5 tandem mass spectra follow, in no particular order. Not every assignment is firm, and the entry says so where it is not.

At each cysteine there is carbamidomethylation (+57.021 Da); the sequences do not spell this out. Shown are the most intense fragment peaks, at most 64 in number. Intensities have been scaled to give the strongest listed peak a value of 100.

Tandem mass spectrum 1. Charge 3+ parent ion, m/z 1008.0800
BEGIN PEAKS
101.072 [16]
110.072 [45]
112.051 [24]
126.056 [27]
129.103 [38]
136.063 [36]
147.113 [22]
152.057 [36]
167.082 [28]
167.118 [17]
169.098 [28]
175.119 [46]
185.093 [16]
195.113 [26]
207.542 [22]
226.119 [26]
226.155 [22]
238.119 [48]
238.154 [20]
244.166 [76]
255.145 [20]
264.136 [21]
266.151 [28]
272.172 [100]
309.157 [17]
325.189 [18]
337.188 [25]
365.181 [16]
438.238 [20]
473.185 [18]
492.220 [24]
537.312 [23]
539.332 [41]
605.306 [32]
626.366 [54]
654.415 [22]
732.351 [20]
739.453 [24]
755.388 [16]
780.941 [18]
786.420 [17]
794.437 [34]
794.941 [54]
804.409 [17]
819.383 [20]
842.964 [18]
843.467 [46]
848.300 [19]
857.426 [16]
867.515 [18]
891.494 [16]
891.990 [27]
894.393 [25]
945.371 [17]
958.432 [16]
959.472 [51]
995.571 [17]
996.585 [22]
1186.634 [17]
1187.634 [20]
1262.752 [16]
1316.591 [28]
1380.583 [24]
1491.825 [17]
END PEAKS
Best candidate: QGTMDPGAHELPGS[Phospho]DTEDHYSDAISSPK
Match confidence: 20%
Could also be: QGTMDPGAHELPGSDTEDHYSDAISS[Phospho]PK [10%]; QGTMDPGAHELPGSDT[Phospho]EDHYSDAISSPK [10%]
Neutral mass: 3021.218 Da
Identified fragments for the first candidate:
BEGIN PEAKS
101.072 [16] [a1]
110.072 [45] [H immonium]
112.051 [24] [?]
126.056 [27] [?]
129.103 [38] [y1-H2O]
136.063 [36] [?]
147.113 [22] [y1]
152.057 [36] [?]
167.082 [28] [?]
167.118 [17] [?]
169.098 [28] [?]
175.119 [46] [?]
185.093 [16] [?]
195.113 [26] [?]
207.542 [22] [?]
226.119 [26] [?]
226.155 [22] [y2-H2O]
238.119 [48] [?]
238.154 [20] [?]
244.166 [76] [y2]
255.145 [20] [?]
264.136 [21] [?]
266.151 [28] [?]
272.172 [100] [?]
309.157 [17] [?]
325.189 [18] [?]
337.188 [25] [?]
365.181 [16] [?]
438.238 [20] [?]
473.185 [18] [?]
492.220 [24] [?]
537.312 [23] [?]
539.332 [41] [?]
605.306 [32] [?]
626.366 [54] [?]
654.415 [22] [?]
732.351 [20] [?]
739.453 [24] [?]
755.388 [16] [?]
780.941 [18] [?]
786.420 [17] [?]
794.437 [34] [?]
794.941 [54] [?]
804.409 [17] [y8]
819.383 [20] [?]
842.964 [18] [?]
843.467 [46] [?]
848.300 [19] [?]
857.426 [16] [?]
867.515 [18] [?]
891.494 [16] [?]
891.990 [27] [?]
894.393 [25] [y17-H3PO4^2]
945.371 [17] [?]
958.432 [16] [?]
959.472 [51] [?]
995.571 [17] [?]
996.585 [22] [?]
1186.634 [17] [?]
1187.634 [20] [?]
1262.752 [16] [?]
1316.591 [28] [?]
1380.583 [24] [?]
1491.825 [17] [?]
END PEAKS

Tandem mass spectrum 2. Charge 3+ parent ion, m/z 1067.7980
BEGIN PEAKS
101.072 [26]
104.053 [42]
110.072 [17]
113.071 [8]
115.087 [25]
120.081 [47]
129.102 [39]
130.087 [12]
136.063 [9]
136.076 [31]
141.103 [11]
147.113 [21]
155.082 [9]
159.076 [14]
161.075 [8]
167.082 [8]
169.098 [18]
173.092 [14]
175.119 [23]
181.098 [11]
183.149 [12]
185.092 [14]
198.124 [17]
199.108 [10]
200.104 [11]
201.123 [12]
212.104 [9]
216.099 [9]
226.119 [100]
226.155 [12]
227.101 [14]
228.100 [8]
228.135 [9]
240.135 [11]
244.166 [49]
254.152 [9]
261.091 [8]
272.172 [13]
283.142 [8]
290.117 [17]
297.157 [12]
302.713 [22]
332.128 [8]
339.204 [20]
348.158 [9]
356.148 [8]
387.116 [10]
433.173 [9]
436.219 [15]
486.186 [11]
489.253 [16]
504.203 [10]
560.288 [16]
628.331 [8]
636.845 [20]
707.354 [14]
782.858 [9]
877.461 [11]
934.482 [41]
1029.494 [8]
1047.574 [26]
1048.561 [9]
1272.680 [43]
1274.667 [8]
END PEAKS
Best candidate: SDSDVADRNQGGS[Phospho]TGMEAAPQLGGLFAGGMPK
Match confidence: 30%
Could also be: S[Phospho]DSDVADRNQGGSTGMEAAPQLGGLFAGGMPK [25%]; SDSDVADRNQGGST[Phospho]GMEAAPQLGGLFAGGMPK [15%]; SDS[Phospho]DVADRNQGGSTGMEAAPQLGGLFAGGMPK [15%]
Neutral mass: 3200.372 Da
Identified fragments for the first candidate:
BEGIN PEAKS
101.072 [26] [Q immonium]
104.053 [42] [M immonium]
110.072 [17] [?]
113.071 [8] [?]
115.087 [25] [?]
120.081 [47] [F immonium]
129.102 [39] [y1-H2O]
130.087 [12] [y1-NH3]
136.063 [9] [?]
136.076 [31] [?]
141.103 [11] [?]
147.113 [21] [y1]
155.082 [9] [?]
159.076 [14] [?]
161.075 [8] [?]
167.082 [8] [?]
169.098 [18] [?]
173.092 [14] [?]
175.119 [23] [?]
181.098 [11] [?]
183.149 [12] [?]
185.092 [14] [?]
198.124 [17] [?]
199.108 [10] [?]
200.104 [11] [?]
201.123 [12] [?]
212.104 [9] [?]
216.099 [9] [?]
226.119 [100] [?]
226.155 [12] [y2-H2O]
227.101 [14] [?]
228.100 [8] [?]
228.135 [9] [int(LGG)]
240.135 [11] [int(AAP)]
244.166 [49] [y2]
254.152 [9] [?]
261.091 [8] [?]
272.172 [13] [?]
283.142 [8] [?]
290.117 [17] [int(TGM)]
297.157 [12] [int(APQ)]
302.713 [22] [?]
332.128 [8] [int(MEA)]
339.204 [20] [int(PQL)]
348.158 [9] [?]
356.148 [8] [?]
387.116 [10] [b4-H2O]
433.173 [9] [?]
436.219 [15] [?]
486.186 [11] [b5-H2O]
489.253 [16] [y5]
504.203 [10] [?]
560.288 [16] [y6]
628.331 [8] [y13-NH3^2]
636.845 [20] [y13^2]
707.354 [14] [y7]
782.858 [9] [?]
877.461 [11] [y9]
934.482 [41] [y10]
1029.494 [8] [?]
1047.574 [26] [y11]
1048.561 [9] [?]
1272.680 [43] [y13]
1274.667 [8] [?]
END PEAKS

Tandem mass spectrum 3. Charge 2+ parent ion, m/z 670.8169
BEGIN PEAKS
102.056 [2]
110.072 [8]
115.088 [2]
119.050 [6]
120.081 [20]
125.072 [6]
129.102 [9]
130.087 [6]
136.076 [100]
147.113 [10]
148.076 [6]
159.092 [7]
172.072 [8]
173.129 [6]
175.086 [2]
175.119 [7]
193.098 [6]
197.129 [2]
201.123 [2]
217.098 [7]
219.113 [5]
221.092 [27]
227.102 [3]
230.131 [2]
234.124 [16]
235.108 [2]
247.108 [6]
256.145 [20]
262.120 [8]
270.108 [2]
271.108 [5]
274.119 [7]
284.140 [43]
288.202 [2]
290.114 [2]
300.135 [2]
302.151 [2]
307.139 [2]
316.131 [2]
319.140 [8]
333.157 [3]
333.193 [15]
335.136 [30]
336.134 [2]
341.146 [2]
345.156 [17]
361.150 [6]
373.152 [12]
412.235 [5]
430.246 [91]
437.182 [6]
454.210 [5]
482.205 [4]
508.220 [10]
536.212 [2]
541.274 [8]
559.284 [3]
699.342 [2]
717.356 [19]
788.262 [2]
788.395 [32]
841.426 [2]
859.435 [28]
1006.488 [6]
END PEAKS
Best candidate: YGNFAAGTEPWK
Match confidence: 99%
Could also be: -
Neutral mass: 1339.619 Da
Identified fragments:
BEGIN PEAKS
102.056 [2] [E immonium]
110.072 [8] [?]
115.088 [2] [?]
119.050 [6] [?]
120.081 [20] [F immonium]
125.072 [6] [?]
129.102 [9] [y1-H2O]
130.087 [6] [y1-NH3]
136.076 [100] [Y immonium]
147.113 [10] [y1]
148.076 [6] [?]
159.092 [7] [W immonium]
172.072 [8] [int(GN)]
173.129 [6] [?]
175.086 [2] [?]
175.119 [7] [?]
193.098 [6] [a2]
197.129 [2] [?]
201.123 [2] [?]
217.098 [7] [?]
219.113 [5] [int(FA)]
221.092 [27] [b2]
227.102 [3] [int(EP)]
230.131 [2] [?]
234.124 [16] [int(NF-CO)]
235.108 [2] [?]
247.108 [6] [?]
256.145 [20] [int(PW-CO)]
262.120 [8] [int(NF)]
270.108 [2] [?]
271.108 [5] [?]
274.119 [7] [?]
284.140 [43] [int(PW)]
288.202 [2] [?]
290.114 [2] [?]
300.135 [2] [?]
302.151 [2] [?]
307.139 [2] [a3]
316.131 [2] [?]
319.140 [8] [int(GNF)]
333.157 [3] [int(NFA)]
333.193 [15] [y2]
335.136 [30] [b3]
336.134 [2] [?]
341.146 [2] [?]
345.156 [17] [?]
361.150 [6] [?]
373.152 [12] [?]
412.235 [5] [y3-H2O]
430.246 [91] [y3]
437.182 [6] [?]
454.210 [5] [a4]
482.205 [4] [b4]
508.220 [10] [?]
536.212 [2] [b5-NH3]
541.274 [8] [y4-H2O]
559.284 [3] [y4]
699.342 [2] [y6-H2O]
717.356 [19] [y6]
788.262 [2] [?]
788.395 [32] [y7]
841.426 [2] [y8-H2O]
859.435 [28] [y8]
1006.488 [6] [?]
END PEAKS

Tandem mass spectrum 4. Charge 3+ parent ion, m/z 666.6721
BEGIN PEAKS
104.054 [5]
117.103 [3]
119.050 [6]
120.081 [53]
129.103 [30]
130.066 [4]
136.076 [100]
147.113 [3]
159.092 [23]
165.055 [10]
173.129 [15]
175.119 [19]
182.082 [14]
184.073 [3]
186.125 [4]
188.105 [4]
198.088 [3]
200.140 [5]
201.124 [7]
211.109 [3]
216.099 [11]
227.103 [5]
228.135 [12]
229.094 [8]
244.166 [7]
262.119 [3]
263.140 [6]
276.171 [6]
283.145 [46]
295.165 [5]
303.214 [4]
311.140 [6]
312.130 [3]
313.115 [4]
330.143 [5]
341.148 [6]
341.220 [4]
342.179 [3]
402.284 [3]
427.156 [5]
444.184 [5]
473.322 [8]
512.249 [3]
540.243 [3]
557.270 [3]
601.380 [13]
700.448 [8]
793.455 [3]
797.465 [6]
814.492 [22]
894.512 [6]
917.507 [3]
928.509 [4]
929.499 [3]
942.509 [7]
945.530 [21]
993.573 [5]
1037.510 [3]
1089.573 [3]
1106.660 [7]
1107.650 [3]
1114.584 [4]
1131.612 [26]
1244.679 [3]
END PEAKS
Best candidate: YFNTNNIWMNVQAVKR
Match confidence: 99%
Could also be: -
Neutral mass: 1996.994 Da
Identified fragments:
BEGIN PEAKS
104.054 [5] [M immonium]
117.103 [3] [?]
119.050 [6] [?]
120.081 [53] [F immonium]
129.103 [30] [?]
130.066 [4] [?]
136.076 [100] [Y immonium]
147.113 [3] [?]
159.092 [23] [W immonium]
165.055 [10] [?]
173.129 [15] [?]
175.119 [19] [y1]
182.082 [14] [?]
184.073 [3] [?]
186.125 [4] [?]
188.105 [4] [int(NT-CO)]
198.088 [3] [int(NT-H2O)]
200.140 [5] [int(NI-CO)]
201.124 [7] [?]
211.109 [3] [?]
216.099 [11] [int(NT)]
227.103 [5] [?]
228.135 [12] [int(NI)]
229.094 [8] [int(NN)]
244.166 [7] [?]
262.119 [3] [int(FN)]
263.140 [6] [?]
276.171 [6] [?]
283.145 [46] [a2]
295.165 [5] [?]
303.214 [4] [y2]
311.140 [6] [b2]
312.130 [3] [int(NTN-H2O)]
313.115 [4] [?]
330.143 [5] [int(NTN)]
341.148 [6] [?]
341.220 [4] [?]
342.179 [3] [int(NNI)]
402.284 [3] [y3]
427.156 [5] [?]
444.184 [5] [int(NTNN)]
473.322 [8] [y4]
512.249 [3] [?]
540.243 [3] [?]
557.270 [3] [?]
601.380 [13] [y5]
700.448 [8] [y6]
793.455 [3] [?]
797.465 [6] [y7-NH3]
814.492 [22] [y7]
894.512 [6] [?]
917.507 [3] [?]
928.509 [4] [y8-NH3]
929.499 [3] [?]
942.509 [7] [?]
945.530 [21] [y8]
993.573 [5] [?]
1037.510 [3] [?]
1089.573 [3] [?]
1106.660 [7] [?]
1107.650 [3] [?]
1114.584 [4] [y9-NH3]
1131.612 [26] [y9]
1244.679 [3] [?]
END PEAKS

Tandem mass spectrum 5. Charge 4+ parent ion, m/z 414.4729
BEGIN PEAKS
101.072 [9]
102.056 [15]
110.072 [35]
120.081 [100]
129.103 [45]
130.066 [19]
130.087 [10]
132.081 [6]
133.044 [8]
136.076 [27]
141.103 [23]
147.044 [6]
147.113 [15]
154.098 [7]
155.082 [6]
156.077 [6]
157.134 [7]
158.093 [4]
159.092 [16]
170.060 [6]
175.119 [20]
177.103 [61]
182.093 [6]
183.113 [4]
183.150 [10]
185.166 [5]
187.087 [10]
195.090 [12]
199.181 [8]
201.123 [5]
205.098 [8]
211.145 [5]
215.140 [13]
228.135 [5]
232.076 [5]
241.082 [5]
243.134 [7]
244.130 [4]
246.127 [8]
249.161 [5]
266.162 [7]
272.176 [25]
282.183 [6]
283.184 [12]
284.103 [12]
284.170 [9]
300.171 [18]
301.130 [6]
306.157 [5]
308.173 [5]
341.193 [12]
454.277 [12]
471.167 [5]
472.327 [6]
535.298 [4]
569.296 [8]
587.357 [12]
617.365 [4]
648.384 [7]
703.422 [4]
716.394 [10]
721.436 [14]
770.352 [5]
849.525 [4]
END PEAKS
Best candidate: GFQEACIKGPLLGHK
Match confidence: 99%
Could also be: -
Neutral mass: 1653.862 Da
Identified fragments:
BEGIN PEAKS
101.072 [9] [Q immonium]
102.056 [15] [E immonium]
110.072 [35] [H immonium]
120.081 [100] [F immonium]
129.103 [45] [y1-H2O]
130.066 [19] [?]
130.087 [10] [y1-NH3]
132.081 [6] [?]
133.044 [8] [C(cam) immonium]
136.076 [27] [?]
141.103 [23] [?]
147.044 [6] [?]
147.113 [15] [y1]
154.098 [7] [?]
155.082 [6] [?]
156.077 [6] [?]
157.134 [7] [?]
158.093 [4] [?]
159.092 [16] [?]
170.060 [6] [?]
175.119 [20] [?]
177.103 [61] [a2]
182.093 [6] [?]
183.113 [4] [?]
183.150 [10] [?]
185.166 [5] [?]
187.087 [10] [b2-H2O]
195.090 [12] [?]
199.181 [8] [?]
201.123 [5] [?]
205.098 [8] [b2]
211.145 [5] [?]
215.140 [13] [?]
228.135 [5] [?]
232.076 [5] [?]
241.082 [5] [?]
243.134 [7] [?]
244.130 [4] [?]
246.127 [8] [?]
249.161 [5] [?]
266.162 [7] [y2-H2O]
272.176 [25] [?]
282.183 [6] [?]
283.184 [12] [?]
284.103 [12] [?]
284.170 [9] [y2]
300.171 [18] [?]
301.130 [6] [?]
306.157 [5] [?]
308.173 [5] [int(LGH)]
341.193 [12] [y3]
454.277 [12] [y4]
471.167 [5] [?]
472.327 [6] [?]
535.298 [4] [?]
569.296 [8] [?]
587.357 [12] [?]
617.365 [4] [?]
648.384 [7] [?]
703.422 [4] [?]
716.394 [10] [?]
721.436 [14] [y7]
770.352 [5] [?]
849.525 [4] [y8]
END PEAKS

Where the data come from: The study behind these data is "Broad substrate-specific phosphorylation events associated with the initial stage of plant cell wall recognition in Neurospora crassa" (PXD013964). Sample from Neurospora crassa. The proteins underwent trypsin digestion. Measured on Q Exactive.